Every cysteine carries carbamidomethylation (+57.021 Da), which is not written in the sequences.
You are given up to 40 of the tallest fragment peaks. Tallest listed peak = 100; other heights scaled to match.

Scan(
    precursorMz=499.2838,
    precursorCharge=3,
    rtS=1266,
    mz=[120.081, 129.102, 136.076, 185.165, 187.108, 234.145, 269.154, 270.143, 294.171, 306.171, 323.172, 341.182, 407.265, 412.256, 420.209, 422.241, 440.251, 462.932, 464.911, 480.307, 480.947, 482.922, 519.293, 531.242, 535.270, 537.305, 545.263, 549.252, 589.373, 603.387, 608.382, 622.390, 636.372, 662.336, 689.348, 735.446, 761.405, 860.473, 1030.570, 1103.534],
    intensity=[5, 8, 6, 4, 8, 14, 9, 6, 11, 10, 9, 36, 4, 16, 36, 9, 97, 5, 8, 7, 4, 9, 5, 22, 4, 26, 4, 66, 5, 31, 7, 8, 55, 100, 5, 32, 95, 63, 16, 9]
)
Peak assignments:
| m/z | ion |
|---|---|
| 662.336 | y6 |
| 440.251 | b5 |
| 761.405 | y7 |
| 549.252 | y5 |
| 860.473 | y8 |
| 636.372 | b7 |
| 420.209 | y4 |
| 341.182 | b4 |
| 735.446 | b8 |
| 537.305 | b6 |
| 531.242 | y5-H2O |
| 412.256 | a5 |
| 234.145 | y2 |
| 323.172 | b4-H2O |
| 422.241 | b5-H2O |
| 129.102 | y1-H2O |
| 608.382 | a7 |
| 270.143 | b3 |
| 519.293 | b6-H2O |
Matches:
1) PATAVPVVVIEGESK, 99%
Calculated mass: 1494.8294 Da | Precursor error: +0.1 ppm | Share of listed intensity explained: 80% | Cleavages seen: 10 of 14 | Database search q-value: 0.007 | Source protein: Exostosin-1 (EXT1, Q16394) | Precursor neutral mass: 1494.830 Da | Cleavage: one end was not made by the enzyme | Residues whose order the peaks leave open: P1-T3, G12-E13, S14-K15

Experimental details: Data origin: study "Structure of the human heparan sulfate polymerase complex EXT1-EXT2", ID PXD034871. Organism(s): Homo sapiens. Sample conditions: strain: FreeStyle 293-F; material: purified recombinant protein complex (EXT1-EXT2); genotype: co-expression of N-terminally truncated EXT1 and EXT2 (His-tagged, secreted); extract: in-gel trypsin digest. The digest was prepared with trypsin. Acquisition was done on Q Exactive.